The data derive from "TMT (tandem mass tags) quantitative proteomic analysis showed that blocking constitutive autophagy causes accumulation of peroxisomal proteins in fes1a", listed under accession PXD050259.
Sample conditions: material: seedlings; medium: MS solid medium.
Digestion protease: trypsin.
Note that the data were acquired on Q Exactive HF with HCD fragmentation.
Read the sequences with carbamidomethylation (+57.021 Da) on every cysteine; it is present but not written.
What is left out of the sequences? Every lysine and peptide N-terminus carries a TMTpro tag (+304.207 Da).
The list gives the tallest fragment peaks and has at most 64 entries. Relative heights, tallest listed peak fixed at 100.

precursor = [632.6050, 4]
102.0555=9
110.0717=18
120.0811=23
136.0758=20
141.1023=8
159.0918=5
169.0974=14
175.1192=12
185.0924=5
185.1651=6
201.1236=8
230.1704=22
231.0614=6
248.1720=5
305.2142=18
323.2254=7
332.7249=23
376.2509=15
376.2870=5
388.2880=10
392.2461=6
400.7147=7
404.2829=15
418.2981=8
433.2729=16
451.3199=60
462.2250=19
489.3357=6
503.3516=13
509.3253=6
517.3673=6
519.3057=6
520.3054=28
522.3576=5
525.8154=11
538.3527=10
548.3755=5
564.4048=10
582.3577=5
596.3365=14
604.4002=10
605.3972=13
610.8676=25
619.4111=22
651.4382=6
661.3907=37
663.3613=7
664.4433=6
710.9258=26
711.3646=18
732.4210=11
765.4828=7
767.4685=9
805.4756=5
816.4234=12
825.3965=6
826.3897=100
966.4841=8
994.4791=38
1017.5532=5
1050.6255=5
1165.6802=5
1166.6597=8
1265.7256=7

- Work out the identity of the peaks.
  136.08: immonium Y | 141.10: int PA-CO | 169.10: int PA | 175.12: y1+ | 201.12: int VT | 231.06: int DD | 305.21: cleaved tag | 332.72: y3++ | 376.25: b1+ | 433.27: b2+ | 525.82: y7++ | 582.36: y8++ | 596.34: b3+ | 610.87: y9++ | 661.39: y10++ | 664.44: y3+ | 710.93: y11++ | 711.36: b4+ | 767.47: y12++ | 826.39: b5+ | 966.48: a7+ | 994.48: b7+ | 1050.63: y7+

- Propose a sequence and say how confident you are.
  AGYDDPAIVTGIGTIDGKR [99%]

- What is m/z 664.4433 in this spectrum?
  The peak at m/z 664.4433 is y3+: the last 3 residues (GKR), charge 1+.